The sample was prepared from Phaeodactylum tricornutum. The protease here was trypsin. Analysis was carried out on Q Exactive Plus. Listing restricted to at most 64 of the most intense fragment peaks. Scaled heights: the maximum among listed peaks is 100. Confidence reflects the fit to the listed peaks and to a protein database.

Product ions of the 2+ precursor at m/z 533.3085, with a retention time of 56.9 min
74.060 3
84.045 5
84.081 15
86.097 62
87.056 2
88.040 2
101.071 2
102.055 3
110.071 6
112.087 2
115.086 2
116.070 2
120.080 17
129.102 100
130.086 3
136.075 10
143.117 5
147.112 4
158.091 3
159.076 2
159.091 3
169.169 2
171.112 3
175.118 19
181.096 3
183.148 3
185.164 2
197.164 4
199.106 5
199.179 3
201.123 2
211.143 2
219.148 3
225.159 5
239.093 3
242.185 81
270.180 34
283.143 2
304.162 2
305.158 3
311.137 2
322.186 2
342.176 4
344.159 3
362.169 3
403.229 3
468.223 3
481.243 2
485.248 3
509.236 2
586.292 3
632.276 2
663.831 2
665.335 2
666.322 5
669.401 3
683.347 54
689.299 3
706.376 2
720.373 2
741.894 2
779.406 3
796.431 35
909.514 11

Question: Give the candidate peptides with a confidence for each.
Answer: [Carbamidomethyl]-VLLPTYFR
Match confidence: very likely, 90%

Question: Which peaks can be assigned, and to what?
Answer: a1 129.10 | a2 242.19 | imm L/I 86.10 | y5 683.35 | y6 796.43 | b2 270.18 | y1 175.12 | imm F 120.08 | y7 909.51 | imm Y 136.08 | y5-17 666.32 | internal-PT 199.11 | y5^2+ 342.18 | internal-PT-18 181.10 | y6-17 779.41 | y4 586.29 | internal-PTY 362.17 | y2-17 305.16 | internal-PT-28 171.11 | internal-LP-28 183.15 | y1-17 158.09 | y3 485.25 | internal-PTY-18 344.16 | imm T 74.06 | y3-17 468.22 | y5-18 665.34 | imm R-17 112.09 | y2 322.19 | internal-YF 311.14 | internal-YF-28 283.14 | internal-PTYF 509.24 | internal-LP 211.14

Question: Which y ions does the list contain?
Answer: y1, y2, y3, y4, y5, y6 and y7.

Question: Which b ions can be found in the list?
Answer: b2.